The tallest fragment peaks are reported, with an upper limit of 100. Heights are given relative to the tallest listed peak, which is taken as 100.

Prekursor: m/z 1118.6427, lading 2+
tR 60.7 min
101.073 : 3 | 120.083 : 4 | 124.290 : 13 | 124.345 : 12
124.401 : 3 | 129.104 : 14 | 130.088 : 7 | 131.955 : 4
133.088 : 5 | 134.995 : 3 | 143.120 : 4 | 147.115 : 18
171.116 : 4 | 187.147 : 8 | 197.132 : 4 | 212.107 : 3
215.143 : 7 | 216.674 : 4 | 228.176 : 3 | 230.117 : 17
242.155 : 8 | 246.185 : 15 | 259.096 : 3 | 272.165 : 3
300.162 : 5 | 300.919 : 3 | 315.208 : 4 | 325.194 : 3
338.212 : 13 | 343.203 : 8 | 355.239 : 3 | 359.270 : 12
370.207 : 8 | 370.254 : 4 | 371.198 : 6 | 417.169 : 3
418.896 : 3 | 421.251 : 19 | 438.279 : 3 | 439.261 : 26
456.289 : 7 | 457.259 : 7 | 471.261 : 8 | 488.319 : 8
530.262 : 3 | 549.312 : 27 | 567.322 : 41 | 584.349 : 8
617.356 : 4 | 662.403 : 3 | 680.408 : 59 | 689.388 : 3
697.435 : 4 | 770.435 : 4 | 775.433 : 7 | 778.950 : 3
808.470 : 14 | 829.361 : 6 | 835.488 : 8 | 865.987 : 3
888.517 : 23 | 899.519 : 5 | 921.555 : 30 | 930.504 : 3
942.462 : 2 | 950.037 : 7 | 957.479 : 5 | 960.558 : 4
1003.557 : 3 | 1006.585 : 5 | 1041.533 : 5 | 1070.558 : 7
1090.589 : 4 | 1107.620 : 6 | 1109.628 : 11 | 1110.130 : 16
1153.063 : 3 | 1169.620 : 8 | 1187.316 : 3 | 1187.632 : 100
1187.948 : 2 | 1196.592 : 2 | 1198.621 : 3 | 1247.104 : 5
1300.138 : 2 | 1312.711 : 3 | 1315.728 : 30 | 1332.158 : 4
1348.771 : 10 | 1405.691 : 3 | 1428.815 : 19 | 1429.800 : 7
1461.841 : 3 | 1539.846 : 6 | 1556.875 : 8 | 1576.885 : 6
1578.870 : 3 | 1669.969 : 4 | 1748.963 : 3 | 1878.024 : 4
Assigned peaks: 147.12 (y1+); 246.19 (y2+); 359.27 (y3+); 488.32 (y4+); 617.36 (y5+); 775.43 (y7+); 888.52 (y8+); 1090.59 (y10+); 1187.63 (y11+); 1315.73 (y12+); 1428.82 (y13+); 1556.88 (y14+); 778.95 (y14++); 1669.97 (y15+); 835.49 (y15++); 899.52 (y16++); 950.04 (y17++); 1006.59 (y18++); 338.21 (b3+); 439.26 (b4+); 567.32 (b5+); 680.41 (b6+); 808.47 (b7+); 921.56 (b8+); 1348.77 (b12+); 1461.84 (b13+); 1748.96 (b16+); 1878.02 (b17+); 129.10 (y1-H2O+); 130.09 (y1-NH3+); 228.18 (y2-H2O+); 1169.62 (y11-H2O+); 1539.85 (y14-NH3+); 770.44 (y14-NH3++); 421.25 (b4-H2O+); 549.31 (b5-H2O+); 662.40 (b6-H2O+); 865.99 (b16-H2O++); 930.50 (b17-H2O++); 197.13 (a2+); 1109.63 (prec-H2O++); 1110.13 (prec-NH3++); 143.12 (internal LG-CO); 171.12 (internal LG); 187.15 (internal LT-CO); 212.11 (internal TQ-H2O); 215.14 (internal LT); 230.12 (internal TQ); 242.16 (internal QL); 259.10 (internal EE); 272.17 (internal LGT); 325.19 (internal LTQ-H2O); 343.20 (internal LTQ); 355.24 (internal LQL); 417.17 (internal GTEE); 456.29 (internal ILTQ); 471.26 (internal TQLQ); 101.07 (immonium Q)
Shortlist:
- [Gln->pyro-Glu]-QILTQLQLKPSDLGTEELVK (very high)
Mods: cyclisation to pyroglutamate on the N-terminus | Molecular formula: C100H170N24O33 | Error: +15.5 ppm | Explained intensity: 78% | Backbone bonds with an ion: 16 of 19 | Protein match: RNA helicase transcriptional accessory protein (tex, A0A1D2LP95) | Position in protein: 570-589 | Species: Brochothrix thermosphacta | Observed mass: 2235.271 Da | Order taken from the database: Q1-I2, S11-D12, G14-T15

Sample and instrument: Conditions of this sample: material: bacterial cells; medium: meat simulation medium; time: exponential growth phase. Proteins were cut into peptides with trypsin. Fragmentation was carried out by HCD, with Q Exactive HF-X as the instrument.